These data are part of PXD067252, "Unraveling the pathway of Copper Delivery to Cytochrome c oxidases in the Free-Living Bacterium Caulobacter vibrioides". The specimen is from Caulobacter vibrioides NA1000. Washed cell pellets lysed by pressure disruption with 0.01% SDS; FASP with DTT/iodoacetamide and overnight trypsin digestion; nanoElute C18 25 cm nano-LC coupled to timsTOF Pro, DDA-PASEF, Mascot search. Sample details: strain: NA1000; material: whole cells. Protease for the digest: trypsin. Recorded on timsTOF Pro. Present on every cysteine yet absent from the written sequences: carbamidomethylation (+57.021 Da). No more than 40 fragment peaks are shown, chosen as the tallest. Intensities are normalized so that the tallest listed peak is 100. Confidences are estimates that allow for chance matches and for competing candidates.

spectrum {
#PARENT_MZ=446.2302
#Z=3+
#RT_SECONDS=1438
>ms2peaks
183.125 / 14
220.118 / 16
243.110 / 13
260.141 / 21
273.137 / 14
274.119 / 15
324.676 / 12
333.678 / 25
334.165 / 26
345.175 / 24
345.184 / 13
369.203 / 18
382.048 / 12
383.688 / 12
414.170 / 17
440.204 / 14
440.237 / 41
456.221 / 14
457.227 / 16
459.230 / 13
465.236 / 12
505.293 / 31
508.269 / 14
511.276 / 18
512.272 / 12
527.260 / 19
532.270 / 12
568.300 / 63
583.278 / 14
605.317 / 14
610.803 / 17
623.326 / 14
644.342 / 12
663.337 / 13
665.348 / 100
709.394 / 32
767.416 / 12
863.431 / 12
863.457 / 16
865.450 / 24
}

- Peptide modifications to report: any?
  No, none to report.

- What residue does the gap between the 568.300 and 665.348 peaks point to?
  Observed 97.048, residue mass 97.053, matched to proline (P).

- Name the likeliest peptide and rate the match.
  VSWTPTPGAAGHR
Estimated probability: 99%

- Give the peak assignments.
  y3 at 369.20, y4 at 440.24, b4-H2O at 456.22, y5 at 511.28, y6 at 568.30, y12-NH3++ at 610.80, y7 at 665.35, y9 at 863.46

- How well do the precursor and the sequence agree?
  The calculated m/z equals 446.2301; accordingly, the error equals +0.3 ppm.

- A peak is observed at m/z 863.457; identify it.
  m/z 863.457: y9, the last 9 residues (PTPGAAGHR), charge 1+.

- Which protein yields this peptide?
  M28 Zn-Peptidase (CCNA_00933, A0A0H3C4Z2), residues 385 to 397.